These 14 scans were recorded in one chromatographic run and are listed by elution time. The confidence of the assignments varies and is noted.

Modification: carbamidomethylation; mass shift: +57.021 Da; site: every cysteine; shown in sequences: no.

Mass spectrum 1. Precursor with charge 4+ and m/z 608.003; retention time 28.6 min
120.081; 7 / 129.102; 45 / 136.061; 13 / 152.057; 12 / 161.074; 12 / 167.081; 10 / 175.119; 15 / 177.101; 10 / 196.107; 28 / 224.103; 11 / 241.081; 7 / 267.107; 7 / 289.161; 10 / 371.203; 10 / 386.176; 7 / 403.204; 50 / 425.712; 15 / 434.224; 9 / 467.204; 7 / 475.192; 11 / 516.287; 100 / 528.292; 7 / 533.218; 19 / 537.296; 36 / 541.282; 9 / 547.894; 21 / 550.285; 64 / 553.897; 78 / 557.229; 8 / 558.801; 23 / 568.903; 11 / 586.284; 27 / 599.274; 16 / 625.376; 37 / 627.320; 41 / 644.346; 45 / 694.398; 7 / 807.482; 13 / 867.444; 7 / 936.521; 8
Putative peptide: GMKDDKEEEEDGTGS[Phospho]PQLNNR 85%
Fragment annotation: y1 175.12 | y2 289.16 | y3 403.20 | y4 516.29 | y5 644.35 | y6²⁺ 371.20 | b8²⁺ 467.20 | y3-NH3 386.18 | y5-NH3 627.32 | y8-H3PO4 867.44 | y8-H3PO4²⁺ 434.22 | a2 161.07

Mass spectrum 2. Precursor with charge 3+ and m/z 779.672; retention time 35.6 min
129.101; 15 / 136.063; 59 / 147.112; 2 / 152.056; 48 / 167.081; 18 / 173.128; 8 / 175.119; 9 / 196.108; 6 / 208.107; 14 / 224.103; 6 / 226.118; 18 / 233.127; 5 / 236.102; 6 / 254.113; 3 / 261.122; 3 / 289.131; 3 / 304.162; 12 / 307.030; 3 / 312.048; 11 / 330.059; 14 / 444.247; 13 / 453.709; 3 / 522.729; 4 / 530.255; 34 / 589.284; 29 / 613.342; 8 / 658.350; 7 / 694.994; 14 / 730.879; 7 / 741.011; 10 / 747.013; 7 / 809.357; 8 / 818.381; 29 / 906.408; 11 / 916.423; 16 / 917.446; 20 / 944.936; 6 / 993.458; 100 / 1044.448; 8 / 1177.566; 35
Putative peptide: no peptide assigned

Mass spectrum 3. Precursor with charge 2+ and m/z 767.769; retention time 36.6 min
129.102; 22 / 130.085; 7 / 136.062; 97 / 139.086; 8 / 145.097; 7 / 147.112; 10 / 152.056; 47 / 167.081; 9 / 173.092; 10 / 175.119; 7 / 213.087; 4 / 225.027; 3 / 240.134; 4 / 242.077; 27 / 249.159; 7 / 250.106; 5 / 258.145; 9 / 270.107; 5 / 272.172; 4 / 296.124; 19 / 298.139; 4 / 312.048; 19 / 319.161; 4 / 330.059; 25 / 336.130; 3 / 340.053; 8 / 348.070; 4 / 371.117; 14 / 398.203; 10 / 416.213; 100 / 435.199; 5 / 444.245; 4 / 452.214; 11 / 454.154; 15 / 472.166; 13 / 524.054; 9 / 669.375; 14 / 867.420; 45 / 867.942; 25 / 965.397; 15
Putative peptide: S[Phospho]GDETPGS[Phospho]EVPGDK 95%; else SGDET[Phospho]PGS[Phospho]EVPGDK 5%
Fragment annotation (top candidate): y1 147.11 | y3 319.16 | y4 416.21 | y9 965.40 | b2 225.03 | b3 340.05 | y1-H2O 129.10 | y1-NH3 130.09 | y4-H2O 398.20 | y9-H3PO4 867.42 | b3-H3PO4 242.08 | b4-H3PO4 371.12 | b5-H3PO4 472.17 | internal PGD 270.11

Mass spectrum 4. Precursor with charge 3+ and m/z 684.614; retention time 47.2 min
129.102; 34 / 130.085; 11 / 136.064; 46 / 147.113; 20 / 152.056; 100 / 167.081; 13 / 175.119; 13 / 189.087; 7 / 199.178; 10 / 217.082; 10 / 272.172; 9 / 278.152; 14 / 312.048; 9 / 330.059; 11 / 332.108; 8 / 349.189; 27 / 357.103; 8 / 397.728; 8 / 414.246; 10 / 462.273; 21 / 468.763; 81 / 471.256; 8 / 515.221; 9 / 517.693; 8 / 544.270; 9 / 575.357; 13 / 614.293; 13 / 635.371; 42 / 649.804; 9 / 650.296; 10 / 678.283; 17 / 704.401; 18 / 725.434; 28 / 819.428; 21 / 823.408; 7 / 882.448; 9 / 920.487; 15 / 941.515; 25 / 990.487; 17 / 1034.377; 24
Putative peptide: NDREYDS[Phospho]GDTDEIIAMK 99%
Fragment annotation: y1 147.11 | y2 278.15 | y3 349.19 | y4 462.27 | y5 575.36 | y6 704.40 | y7 819.43 | b4 515.22 | b5 678.28 | y1-H2O 129.10 | y1-NH3 130.09 | b9-H3PO4 1034.38 | b9-H3PO4²⁺ 517.69 | internal DTD 332.11

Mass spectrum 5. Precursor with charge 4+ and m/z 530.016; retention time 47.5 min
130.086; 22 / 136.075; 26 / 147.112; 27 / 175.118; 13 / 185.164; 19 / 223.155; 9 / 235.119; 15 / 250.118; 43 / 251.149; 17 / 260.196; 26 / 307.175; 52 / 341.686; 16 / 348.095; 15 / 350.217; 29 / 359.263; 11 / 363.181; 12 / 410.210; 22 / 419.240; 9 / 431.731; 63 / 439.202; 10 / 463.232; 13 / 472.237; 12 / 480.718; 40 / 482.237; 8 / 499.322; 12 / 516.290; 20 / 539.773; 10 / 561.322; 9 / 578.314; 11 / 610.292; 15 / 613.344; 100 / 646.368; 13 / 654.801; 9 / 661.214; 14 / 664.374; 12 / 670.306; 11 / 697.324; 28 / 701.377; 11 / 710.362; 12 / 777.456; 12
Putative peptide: VIHLSNLPHSGYSDS[Phospho]AVLK 70%; else VIHLSNLPHSGYS[Phospho]DSAVLK 20%; else VIHLSNLPHSGY[Phospho]SDSAVLK 5%
Fragment annotation (top candidate): y1 147.11 | y2 260.20 | y3 359.26 | b3 350.22 | b6 664.37 | b7 777.46 | b11²⁺ 578.31 | y1-NH3 130.09 | y5-H3PO4 499.32 | y7-H3PO4 701.38 | b6-H2O 646.37 | a2 185.16 | immonium Y 136.08

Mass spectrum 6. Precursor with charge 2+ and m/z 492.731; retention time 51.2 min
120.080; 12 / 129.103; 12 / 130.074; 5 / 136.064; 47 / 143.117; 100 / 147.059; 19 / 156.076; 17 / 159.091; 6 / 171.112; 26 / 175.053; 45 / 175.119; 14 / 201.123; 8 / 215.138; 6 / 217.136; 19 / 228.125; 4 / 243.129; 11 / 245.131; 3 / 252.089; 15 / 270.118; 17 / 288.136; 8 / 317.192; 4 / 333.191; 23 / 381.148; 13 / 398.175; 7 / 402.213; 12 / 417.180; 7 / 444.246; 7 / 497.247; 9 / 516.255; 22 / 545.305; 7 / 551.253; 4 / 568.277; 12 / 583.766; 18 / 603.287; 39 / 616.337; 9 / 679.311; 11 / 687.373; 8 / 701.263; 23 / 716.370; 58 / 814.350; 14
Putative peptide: unknown

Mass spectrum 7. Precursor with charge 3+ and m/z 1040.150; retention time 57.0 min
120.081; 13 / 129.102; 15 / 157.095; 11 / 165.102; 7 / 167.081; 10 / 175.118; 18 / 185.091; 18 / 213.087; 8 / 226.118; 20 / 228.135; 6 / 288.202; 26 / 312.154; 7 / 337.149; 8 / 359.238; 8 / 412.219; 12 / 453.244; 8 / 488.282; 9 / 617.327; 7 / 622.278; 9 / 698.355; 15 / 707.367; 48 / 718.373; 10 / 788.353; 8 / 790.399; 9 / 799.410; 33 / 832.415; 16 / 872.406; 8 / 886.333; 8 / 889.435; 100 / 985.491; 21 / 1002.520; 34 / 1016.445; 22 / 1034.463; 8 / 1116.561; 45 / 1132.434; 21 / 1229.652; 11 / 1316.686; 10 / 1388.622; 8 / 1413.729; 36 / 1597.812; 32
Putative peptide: QEKPSS[Phospho]PSPMPSSTPSPSLNLGNTEEAIR 45%; else QEKPSSPS[Phospho]PMPSSTPSPSLNLGNTEEAIR 40%; else QEKPS[Phospho]SPSPMPSSTPSPSLNLGNTEEAIR 15%
Fragment annotation (top candidate): y1 175.12 | y2 288.20 | y3 359.24 | y4 488.28 | y5 617.33 | y6 718.37 | y7 832.42 | y8 889.44 | y9 1002.52 | y10 1116.56 | y11 1229.65 | y12 1316.69 | y13 1413.73 | y13²⁺ 707.37 | y15 1597.81 | y15²⁺ 799.41 | y19²⁺ 985.49 | y8-NH3 872.41 | y15-H2O²⁺ 790.40 | b3-NH3²⁺ 185.09 | b10-NH3 1132.43 | parent-NH3³⁺ 1034.46 | internal LN 228.14 | internal PSLN 412.22

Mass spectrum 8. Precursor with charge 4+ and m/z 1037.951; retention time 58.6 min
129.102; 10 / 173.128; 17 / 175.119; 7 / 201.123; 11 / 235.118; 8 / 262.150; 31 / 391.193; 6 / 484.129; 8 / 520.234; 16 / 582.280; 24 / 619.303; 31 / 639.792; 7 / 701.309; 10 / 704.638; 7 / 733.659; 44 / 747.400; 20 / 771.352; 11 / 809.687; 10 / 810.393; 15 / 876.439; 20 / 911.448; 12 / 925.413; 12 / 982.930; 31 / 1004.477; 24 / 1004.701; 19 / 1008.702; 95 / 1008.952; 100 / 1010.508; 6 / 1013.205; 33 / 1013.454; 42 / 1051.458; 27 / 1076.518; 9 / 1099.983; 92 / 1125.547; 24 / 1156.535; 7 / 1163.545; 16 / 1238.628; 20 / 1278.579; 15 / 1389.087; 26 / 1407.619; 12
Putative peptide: SLEETLHTVDLSS[Phospho]DDDLPHDEEALEDSAEEKVEESR 65%; else SLEETLHTVDLS[Phospho]SDDDLPHDEEALEDSAEEKVEESR 35%
Fragment annotation (top candidate): y1 175.12 | y2 262.15 | y3 391.19 | y4 520.23 | y5 619.30 | y6 747.40 | y7 876.44 | y9 1076.52 | y10 1163.55 | y10²⁺ 582.28 | y11 1278.58 | y11²⁺ 639.79 | y12 1407.62 | y16²⁺ 925.41 | y17²⁺ 982.93 | y18²⁺ 1051.46 | y18³⁺ 701.31 | y19²⁺ 1099.98 | y19³⁺ 733.66 | y20²⁺ 1156.54 | y20³⁺ 771.35 | b2 201.12 | b7 810.39 | b8 911.45 | b9 1010.51 | b10 1125.55 | b11 1238.63 | a2 173.13 | parent-H3PO4⁴⁺ 1013.45 | internal PH 235.12

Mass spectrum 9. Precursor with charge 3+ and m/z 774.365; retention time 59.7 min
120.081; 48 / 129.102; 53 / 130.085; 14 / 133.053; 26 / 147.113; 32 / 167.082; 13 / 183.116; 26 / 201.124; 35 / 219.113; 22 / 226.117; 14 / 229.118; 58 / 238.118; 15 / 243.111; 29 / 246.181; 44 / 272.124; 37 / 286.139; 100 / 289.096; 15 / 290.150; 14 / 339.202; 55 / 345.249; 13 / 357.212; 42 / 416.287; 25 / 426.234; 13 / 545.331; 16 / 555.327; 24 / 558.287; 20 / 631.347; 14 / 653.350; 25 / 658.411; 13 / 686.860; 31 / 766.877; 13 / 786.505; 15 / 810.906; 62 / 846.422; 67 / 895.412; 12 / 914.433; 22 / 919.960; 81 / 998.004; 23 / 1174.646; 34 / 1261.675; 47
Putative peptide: IDGVFAACQSGS[Phospho]FDKLEAVVK 85%; else IDGVFAACQS[Phospho]GSFDKLEAVVK 10%
Fragment annotation (top candidate): y1 147.11 | y2 246.18 | y3 345.25 | y4 416.29 | y5 545.33 | y6 658.41 | y7 786.51 | y16²⁺ 895.41 | b2 229.12 | b3 286.14 | y1-H2O 129.10 | y1-NH3 130.09 | y11-H3PO4 1174.65 | y12-H3PO4 1261.68 | y12-H3PO4²⁺ 631.35 | y15-H3PO4²⁺ 810.91 | y16-H3PO4²⁺ 846.42 | y17-H3PO4²⁺ 919.96 | y19-H3PO4²⁺ 998.00 | a2 201.12 | internal FA 219.11 | internal DGV 272.12 | internal CQ 289.10 | internal FAA 290.15 | internal DKL 357.21 | immonium F 120.08

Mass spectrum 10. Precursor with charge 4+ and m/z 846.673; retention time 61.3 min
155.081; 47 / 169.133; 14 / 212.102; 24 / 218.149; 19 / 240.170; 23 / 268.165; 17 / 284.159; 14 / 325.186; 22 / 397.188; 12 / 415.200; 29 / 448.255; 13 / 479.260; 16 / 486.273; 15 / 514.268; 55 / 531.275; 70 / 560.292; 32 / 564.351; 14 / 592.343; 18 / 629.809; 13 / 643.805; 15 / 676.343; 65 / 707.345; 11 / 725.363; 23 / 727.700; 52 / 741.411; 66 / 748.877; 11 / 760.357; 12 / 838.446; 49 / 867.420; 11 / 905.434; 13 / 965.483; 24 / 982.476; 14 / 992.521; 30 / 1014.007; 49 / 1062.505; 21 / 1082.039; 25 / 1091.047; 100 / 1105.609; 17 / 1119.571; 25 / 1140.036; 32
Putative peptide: no peptide assigned

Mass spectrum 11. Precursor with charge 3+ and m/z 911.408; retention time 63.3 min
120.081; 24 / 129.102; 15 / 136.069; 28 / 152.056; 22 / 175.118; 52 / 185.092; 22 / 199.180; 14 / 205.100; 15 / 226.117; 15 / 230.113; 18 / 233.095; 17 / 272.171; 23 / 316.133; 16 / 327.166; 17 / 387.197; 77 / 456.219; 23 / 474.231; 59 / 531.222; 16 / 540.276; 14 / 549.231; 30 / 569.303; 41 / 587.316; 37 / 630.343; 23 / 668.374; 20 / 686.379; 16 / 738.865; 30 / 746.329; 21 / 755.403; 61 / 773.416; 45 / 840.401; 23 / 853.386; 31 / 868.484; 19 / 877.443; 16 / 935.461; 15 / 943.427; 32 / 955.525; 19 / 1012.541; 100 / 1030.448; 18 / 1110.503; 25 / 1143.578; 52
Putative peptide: MTTQSPLNQSSMNAMGSLS[Phospho]VLSPDR 75%; else MTTQSPLNQSSMNAMGSLSVLS[Phospho]PDR 20%
Fragment annotation (top candidate): y1 175.12 | y3 387.20 | y4 474.23 | y5 587.32 | y6 686.38 | y7 853.39 | y10 1110.50 | b2 233.10 | b5 549.23 | y4-H2O 456.22 | y5-H2O 569.30 | y6-H2O 668.37 | y7-H3PO4 755.40 | y8-H3PO4 868.48 | y9-H3PO4 955.53 | y10-H3PO4 1012.54 | y11-H3PO4 1143.58 | b3-H2O 316.13 | b5-H2O 531.22 | a2 205.10 | internal SP 185.09 | internal TQ 230.11 | internal PLNQS 540.28

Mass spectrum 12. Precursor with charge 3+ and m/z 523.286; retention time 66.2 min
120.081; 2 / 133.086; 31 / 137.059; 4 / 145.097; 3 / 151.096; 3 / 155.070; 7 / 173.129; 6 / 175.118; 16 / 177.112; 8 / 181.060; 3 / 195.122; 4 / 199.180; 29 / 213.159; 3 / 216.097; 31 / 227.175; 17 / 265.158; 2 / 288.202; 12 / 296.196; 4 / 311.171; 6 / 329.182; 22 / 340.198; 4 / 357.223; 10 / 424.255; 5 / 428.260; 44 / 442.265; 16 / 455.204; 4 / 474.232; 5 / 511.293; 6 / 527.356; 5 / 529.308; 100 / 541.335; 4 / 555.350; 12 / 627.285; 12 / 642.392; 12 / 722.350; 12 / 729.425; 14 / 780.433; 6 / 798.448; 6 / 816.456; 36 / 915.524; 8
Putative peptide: LISQIVSSITAS[Phospho]LR 99%
Fragment annotation: y1 175.12 | y2 288.20 | y3 455.20 | y5 627.29 | b2 227.18 | b4 442.27 | b5 555.35 | y3-H3PO4 357.22 | y4-H3PO4 428.26 | y5-H3PO4 529.31 | y5-H3PO4²⁺ 265.16 | y6-H3PO4 642.39 | y6-H2O 722.35 | y7-H3PO4 729.43 | y8-H3PO4 816.46 | y9-H3PO4 915.52 | b3-H2O 296.20 | b4-H2O 424.26 | a2 199.18 | a5 527.36 | internal IV 213.16 | internal SQ 216.10 | internal ISQ-H2O 311.17 | internal ISQ 329.18

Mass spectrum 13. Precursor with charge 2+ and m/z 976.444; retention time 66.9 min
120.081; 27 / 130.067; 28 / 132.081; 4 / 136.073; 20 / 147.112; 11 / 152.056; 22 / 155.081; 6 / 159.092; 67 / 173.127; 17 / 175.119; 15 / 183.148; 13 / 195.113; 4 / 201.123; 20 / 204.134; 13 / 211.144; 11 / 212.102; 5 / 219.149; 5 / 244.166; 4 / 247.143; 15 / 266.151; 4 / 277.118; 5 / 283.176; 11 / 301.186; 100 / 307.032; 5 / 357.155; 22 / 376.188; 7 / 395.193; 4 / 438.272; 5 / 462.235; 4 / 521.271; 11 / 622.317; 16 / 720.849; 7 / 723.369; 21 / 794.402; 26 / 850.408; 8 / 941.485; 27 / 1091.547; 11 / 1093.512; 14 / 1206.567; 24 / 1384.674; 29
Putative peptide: WS[Phospho]TISENLFATTGYPGK 70%; else WST[Phospho]ISENLFATTGYPGK 25%
Fragment annotation (top candidate): y1 147.11 | y2 204.13 | y3 301.19 | y5 521.27 | y6 622.32 | y7 723.37 | y8 794.40 | y13 1384.67 | y3-H2O 283.18 | y9-H2O²⁺ 462.24 | b3-H3PO4 357.16 | internal PG 155.08 | internal IS-CO 173.13 | internal IS 201.12 | immonium F 120.08 | immonium W 159.09

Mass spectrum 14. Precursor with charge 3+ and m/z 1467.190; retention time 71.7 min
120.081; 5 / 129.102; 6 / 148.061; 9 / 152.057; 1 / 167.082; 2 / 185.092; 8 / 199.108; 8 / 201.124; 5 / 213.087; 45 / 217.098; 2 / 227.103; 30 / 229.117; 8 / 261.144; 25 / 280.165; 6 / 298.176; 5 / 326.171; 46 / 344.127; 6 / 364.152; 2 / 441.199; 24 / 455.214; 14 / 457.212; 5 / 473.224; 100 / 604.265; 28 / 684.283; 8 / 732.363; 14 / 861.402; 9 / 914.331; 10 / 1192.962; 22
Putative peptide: unassigned

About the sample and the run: Organism of origin: Homo sapiens. Proteomic and phosphoproteomic profiling of a panel of AML, esophageal and hepatocellular carcinoma cell lines, each grown in three independent cultures, to train a machine learning model that ranks anti-cancer drugs by efficacy. Runs are basal profiles without drug treatment. The enzyme used for digestion was trypsin. Instrument for these spectra: Q Exactive Plus.